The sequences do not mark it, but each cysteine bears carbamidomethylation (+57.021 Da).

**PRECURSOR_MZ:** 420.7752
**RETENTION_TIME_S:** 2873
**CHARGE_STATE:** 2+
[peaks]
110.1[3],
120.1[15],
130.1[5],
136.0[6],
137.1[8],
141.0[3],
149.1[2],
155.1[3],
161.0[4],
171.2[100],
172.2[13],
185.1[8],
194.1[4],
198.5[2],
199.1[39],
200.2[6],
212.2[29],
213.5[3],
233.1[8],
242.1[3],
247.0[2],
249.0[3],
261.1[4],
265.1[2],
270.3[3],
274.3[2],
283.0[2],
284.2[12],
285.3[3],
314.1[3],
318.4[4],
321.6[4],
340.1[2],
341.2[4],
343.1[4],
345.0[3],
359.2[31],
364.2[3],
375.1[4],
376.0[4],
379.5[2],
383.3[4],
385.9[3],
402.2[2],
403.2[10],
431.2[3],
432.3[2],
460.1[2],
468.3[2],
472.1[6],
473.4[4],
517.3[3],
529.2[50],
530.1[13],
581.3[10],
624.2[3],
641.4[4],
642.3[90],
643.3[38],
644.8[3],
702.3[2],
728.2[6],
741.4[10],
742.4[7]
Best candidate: VVIGLFGK[Label:13C(6)15N(2)] (99%)
Formula: C35[13C]6H69N7[15N]2O9; Theoretical neutral mass: 839.5360 Da; Precursor error: -0.2 ppm; Intensity explained: 69%; Bond coverage: 6 of 7; Source protein: Peptidyl-prolyl cis-trans isomerase (PPIB, A0A286ZW70); Residues: 60-67; Taxon: Sus scrofa; Neutral mass: 839.536 Da; Order not shown by the fragments: G4-L5
Labelled peaks: 120.1: imm(F), 137.1: y_1-H2O, 155.1: y_1, 171.2: a_2, 194.1: y_2-H2O, 199.1: b_2, 212.2: y_2, 284.2: a_3, 359.2: y_3, 529.2: y_5, 530.1: y_5 iso1, 642.3: y_6, 643.3: y_6 iso1, 741.4: y_7

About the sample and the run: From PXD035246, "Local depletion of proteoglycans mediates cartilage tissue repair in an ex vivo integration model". This one is from Sus scrofa domesticus. Recorded for this sample: material: articular cartilage explant; medium: SILAC DMEM with 10% dialyzed FBS, heavy arginine and lysine. The proteins had been digested by trypsin. Acquisition: HCD on Orbitrap Fusion Lumos. Low-resolution MS/MS; allow 0.5 m/z on fragment masses.